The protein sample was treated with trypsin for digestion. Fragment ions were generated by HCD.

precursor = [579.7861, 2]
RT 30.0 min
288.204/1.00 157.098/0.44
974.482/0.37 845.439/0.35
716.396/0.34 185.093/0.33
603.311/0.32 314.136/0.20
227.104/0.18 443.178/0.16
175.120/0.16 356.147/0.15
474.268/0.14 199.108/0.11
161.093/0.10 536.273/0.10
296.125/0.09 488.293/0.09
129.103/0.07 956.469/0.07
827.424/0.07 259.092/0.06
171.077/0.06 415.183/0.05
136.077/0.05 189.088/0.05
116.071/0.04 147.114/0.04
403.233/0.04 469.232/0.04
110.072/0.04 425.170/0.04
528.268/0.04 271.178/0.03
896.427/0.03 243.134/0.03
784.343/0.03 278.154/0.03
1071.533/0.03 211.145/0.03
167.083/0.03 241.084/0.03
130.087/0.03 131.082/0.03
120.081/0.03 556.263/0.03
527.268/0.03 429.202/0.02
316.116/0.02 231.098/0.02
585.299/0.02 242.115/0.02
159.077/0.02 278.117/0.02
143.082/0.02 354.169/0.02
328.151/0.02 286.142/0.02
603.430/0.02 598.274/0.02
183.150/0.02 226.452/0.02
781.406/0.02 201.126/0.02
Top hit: SPEEIEADIR
Match confidence: near certain, 99%
Elemental formula: C48H79N13O20
Calculated monoisotopic mass: 1157.5564 Da
Explained intensity: 84%
Bond coverage: 9 of 9
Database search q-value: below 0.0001
Observed mass: 1157.558 Da
Order not fixed by the main ion series: none
Peak labels: 157.098 = a2 | 167.083 = b2-H2O | 175.120 = y1 | 185.093 = b2 | 199.108 = internal PE-CO | 227.104 = internal PE | 231.098 = internal EE-CO | 241.084 = internal EE-H2O | 243.134 = internal EI | 259.092 = internal EE | 271.178 = y2-NH3 | 286.142 = a3 | 288.204 = y2 | 296.125 = b3-H2O | 314.136 = b3 | 316.116 = internal EAD | 356.147 = internal PEE | 403.233 = y3 | 415.183 = a4 | 425.170 = b4-H2O | 429.202 = internal IEAD | 443.178 = b4 | 469.232 = internal PEEI | 474.268 = y4 | 527.268 = y9-H2O²⁺ | 528.268 = a5 | 536.273 = y9²⁺ | 556.263 = b5 | 585.299 = y5-H2O | 598.274 = internal PEEIE | 603.311 = y5 | 716.396 = y6 | 827.424 = y7-H2O | 845.439 = y7 | 956.469 = y8-H2O | 974.482 = y8 | 1071.533 = y9